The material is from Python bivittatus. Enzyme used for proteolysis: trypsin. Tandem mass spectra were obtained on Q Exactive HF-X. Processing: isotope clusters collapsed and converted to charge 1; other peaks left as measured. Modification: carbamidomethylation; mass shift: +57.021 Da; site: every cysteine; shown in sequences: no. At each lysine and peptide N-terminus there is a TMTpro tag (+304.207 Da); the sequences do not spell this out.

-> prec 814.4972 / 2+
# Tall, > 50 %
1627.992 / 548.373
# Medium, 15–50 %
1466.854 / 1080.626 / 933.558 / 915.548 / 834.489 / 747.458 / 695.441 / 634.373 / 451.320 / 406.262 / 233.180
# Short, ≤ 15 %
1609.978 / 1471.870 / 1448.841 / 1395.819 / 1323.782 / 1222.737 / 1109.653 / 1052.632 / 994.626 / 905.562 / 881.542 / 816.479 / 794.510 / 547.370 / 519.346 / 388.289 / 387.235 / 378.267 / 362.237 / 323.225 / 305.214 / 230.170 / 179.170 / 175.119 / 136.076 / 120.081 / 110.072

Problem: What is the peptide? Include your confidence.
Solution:
#1 TLDLSVFPK - high

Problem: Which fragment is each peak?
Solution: 548.373: y(2) | 1627.992: precursor | 634.373: b(3) | 695.441: y(3) | 1080.626: b(7) | 834.489: b(5) | 933.558: b(6) | 451.320: y(1) | 915.548: b(6)-H2O | 747.458: b(4) | 406.262: b(1) | 305.214: whole tag | 816.479: b(5)-H2O | 994.626: y(6) | 881.542: y(5) | 120.081: immonium F | 519.346: b(2) | 794.510: y(4) | 905.562: a(6) | 1052.632: a(7) | 1109.653: y(7) | 378.267: a(1) | 1222.737: y(8)

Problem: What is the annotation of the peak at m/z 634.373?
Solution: The annotation at m/z 634.373 is b(3), which stands for the first 3 residues (TLD), charge 1+.